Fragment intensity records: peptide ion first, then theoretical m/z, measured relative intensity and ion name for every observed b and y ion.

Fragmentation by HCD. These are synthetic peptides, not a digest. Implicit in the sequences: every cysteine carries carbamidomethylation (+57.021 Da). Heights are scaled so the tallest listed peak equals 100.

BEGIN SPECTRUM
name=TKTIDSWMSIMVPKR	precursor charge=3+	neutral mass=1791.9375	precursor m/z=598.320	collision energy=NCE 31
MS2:
175.119;31 y1,
200.637;5 y3^2,
230.150;42 b2,
250.171;3 y4^2,
303.214;2 y2,
315.691;8 y5^2,
331.198;10 b3,
372.233;7 y6^2,
400.267;95 y3,
415.749;12 y7^2,
416.714;3 b7^2,
444.282;3 b4,
481.270;7 y8^2,
499.335;47 y4,
525.750;3 b9^2,
559.309;10 b5,
574.309;5 y9^2,
617.825;8 y10^2,
630.376;100 y5,
646.341;7 b6,
675.339;12 y11^2,
731.881;8 y12^2,
743.460;25 y6,
782.405;25 y13^2,
830.492;64 y7,
832.420;20 b7,
961.532;20 y8,
963.460;5 b8,
1050.492;10 b9,
1147.611;3 y9,
1163.577;5 b10,
1234.644;3 y10,
1349.670;8 y11
END SPECTRUM

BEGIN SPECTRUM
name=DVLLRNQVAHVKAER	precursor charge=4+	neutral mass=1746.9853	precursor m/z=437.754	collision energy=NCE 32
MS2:
175.119;17 y1,
215.103;12 b2,
301.685;2 y5^2,
304.162;2 y2,
370.214;14 y6^2,
375.199;7 y3,
405.733;5 y7^2,
436.581;6 y11^3,
455.267;2 y8^2,
474.276;27 y12^3,
503.294;27 y4,
511.971;100 y13^3,
544.993;2 y14^3,
576.318;3 y10^2,
602.362;21 y5,
710.910;2 y12^2,
739.421;10 y6,
810.458;4 y7
END SPECTRUM

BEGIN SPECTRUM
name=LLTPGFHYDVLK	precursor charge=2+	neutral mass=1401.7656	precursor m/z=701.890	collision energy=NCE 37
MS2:
147.113;45 y1,
227.175;100 b2,
260.197;25 y2,
328.223;11 b3,
359.265;13 y3,
387.711;9 y6^2,
461.245;4 y7^2,
474.292;13 y4,
489.756;10 y8^2,
538.282;49 y9^2,
588.806;7 y10^2,
637.356;29 y5,
774.414;28 y6,
921.483;11 y7,
978.504;29 y8,
1075.557;46 y9,
1143.583;1 b10,
1176.605;11 y10
END SPECTRUM

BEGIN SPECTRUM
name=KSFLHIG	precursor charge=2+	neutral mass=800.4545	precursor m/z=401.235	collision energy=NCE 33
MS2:
189.123;64 y2,
216.134;6 b2,
307.176;58 b5^2,
326.182;99 y3,
363.203;3 b3,
363.719;5 b6^2,
439.266;18 y4,
476.287;32 b4,
586.335;22 y5,
613.346;100 b5,
673.367;55 y6
END SPECTRUM

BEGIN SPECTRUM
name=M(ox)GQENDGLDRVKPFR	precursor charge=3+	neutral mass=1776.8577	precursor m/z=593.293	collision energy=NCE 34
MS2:
175.119;36 y1,
205.064;14 b2,
333.123;13 b3,
401.756;30 y6^2,
419.240;30 y3,
459.269;4 y7^2,
462.165;2 b4,
515.811;5 y8^2,
544.322;100 y9^2,
547.335;7 y4,
601.836;27 y10^2,
646.404;4 y5,
658.857;50 y11^2,
723.378;90 y12^2,
787.408;29 y13^2,
815.918;52 y14^2
END SPECTRUM